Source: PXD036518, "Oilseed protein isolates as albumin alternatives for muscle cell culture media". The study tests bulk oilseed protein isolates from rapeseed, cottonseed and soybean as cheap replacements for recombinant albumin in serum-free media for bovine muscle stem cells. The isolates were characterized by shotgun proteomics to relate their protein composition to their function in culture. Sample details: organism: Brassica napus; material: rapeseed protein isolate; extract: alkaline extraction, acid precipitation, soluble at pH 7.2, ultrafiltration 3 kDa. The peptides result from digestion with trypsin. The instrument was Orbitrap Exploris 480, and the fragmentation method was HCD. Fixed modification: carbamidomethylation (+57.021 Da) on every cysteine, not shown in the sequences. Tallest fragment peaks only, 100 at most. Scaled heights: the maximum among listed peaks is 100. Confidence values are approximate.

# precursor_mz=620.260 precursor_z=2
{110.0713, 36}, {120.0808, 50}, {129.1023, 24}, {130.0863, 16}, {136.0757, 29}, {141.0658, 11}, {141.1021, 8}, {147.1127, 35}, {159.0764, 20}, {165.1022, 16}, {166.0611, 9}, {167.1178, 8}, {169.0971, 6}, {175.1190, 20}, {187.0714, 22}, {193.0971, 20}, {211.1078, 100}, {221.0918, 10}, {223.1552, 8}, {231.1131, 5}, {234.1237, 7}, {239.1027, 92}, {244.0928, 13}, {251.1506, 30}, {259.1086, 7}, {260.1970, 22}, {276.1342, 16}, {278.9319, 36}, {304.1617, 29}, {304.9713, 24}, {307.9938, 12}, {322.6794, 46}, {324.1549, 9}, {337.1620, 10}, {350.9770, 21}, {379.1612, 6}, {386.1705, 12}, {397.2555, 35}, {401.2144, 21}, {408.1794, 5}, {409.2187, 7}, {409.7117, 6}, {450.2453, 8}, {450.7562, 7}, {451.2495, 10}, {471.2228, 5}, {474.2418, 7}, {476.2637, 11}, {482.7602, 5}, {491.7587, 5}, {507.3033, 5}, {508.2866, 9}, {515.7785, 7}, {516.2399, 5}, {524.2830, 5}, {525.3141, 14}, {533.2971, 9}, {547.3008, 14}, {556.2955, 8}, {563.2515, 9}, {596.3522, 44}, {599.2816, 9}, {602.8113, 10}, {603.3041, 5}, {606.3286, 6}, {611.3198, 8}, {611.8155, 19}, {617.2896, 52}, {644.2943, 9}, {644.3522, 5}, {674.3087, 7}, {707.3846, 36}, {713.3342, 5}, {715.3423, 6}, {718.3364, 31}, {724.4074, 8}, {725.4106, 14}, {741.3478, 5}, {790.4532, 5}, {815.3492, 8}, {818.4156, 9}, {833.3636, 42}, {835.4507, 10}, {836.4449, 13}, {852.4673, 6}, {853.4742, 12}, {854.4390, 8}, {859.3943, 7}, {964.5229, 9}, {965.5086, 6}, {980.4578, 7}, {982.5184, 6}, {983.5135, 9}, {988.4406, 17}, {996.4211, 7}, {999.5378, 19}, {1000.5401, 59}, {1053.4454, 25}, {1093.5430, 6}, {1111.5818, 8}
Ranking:
  GEGYDTPTDER, probability 0.99
Modifications: none | Formula: C50H74N14O23 | Calculated mass: 1238.5051 Da | Bonds covered: 7 of 10
Interpreted peaks: {"Y immonium": 136.0757, "a2": 159.0764, "y1": 175.1190, "b2": 187.0714, "b3": 244.0928, "y2": 304.1617, "y7-H2O++": 408.1794, "y5-H2O": 599.2816, "y5": 617.2896, "y6": 718.3364, "y7-H2O": 815.3492, "y7": 833.3636, "y8": 996.4211, "y9": 1053.4454}